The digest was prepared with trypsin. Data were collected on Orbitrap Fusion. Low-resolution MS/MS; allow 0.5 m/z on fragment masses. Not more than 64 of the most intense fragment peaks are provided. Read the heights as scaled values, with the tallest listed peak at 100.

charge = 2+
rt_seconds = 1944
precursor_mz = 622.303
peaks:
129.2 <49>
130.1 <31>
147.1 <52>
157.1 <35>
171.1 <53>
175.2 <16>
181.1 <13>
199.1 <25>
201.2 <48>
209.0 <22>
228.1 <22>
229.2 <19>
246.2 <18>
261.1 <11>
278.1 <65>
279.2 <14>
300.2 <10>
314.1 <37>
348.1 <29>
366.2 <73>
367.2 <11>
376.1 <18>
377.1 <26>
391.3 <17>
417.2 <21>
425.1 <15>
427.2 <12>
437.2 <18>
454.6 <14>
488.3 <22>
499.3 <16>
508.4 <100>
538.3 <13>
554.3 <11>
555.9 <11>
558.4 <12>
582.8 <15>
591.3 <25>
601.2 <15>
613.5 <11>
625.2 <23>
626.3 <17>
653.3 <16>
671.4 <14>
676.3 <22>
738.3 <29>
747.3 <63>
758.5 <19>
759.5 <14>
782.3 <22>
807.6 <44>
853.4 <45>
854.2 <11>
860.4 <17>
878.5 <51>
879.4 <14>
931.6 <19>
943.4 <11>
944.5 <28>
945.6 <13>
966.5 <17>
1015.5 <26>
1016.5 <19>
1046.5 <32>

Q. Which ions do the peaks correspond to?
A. 129.2: y_1-18 | 147.1: y_1 | 201.2: a_2 | 229.2: b_2 | 278.1: y_2 | 348.1: b_3-18 | 366.2: b_3 | 367.2: b_3 isotope | 391.3: y_3 | 437.2: b_4 | 508.4: y_9^2+ | 538.3: b_5 | 591.3: y_5 | 613.5: precursor-18^2+ | 653.3: b_6 | 782.3: b_7 | 807.6: y_7 | 853.4: b_8 | 854.2: b_8 isotope | 860.4: y_8-18 | 878.5: y_8 | 879.4: y_8 isotope | 966.5: b_9 | 1015.5: y_9 | 1016.5: y_9 isotope

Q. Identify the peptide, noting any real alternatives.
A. DIHATDEAIMK - high

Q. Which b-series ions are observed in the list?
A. b2, b3, b4, b5, b6, b7, b8 and b9.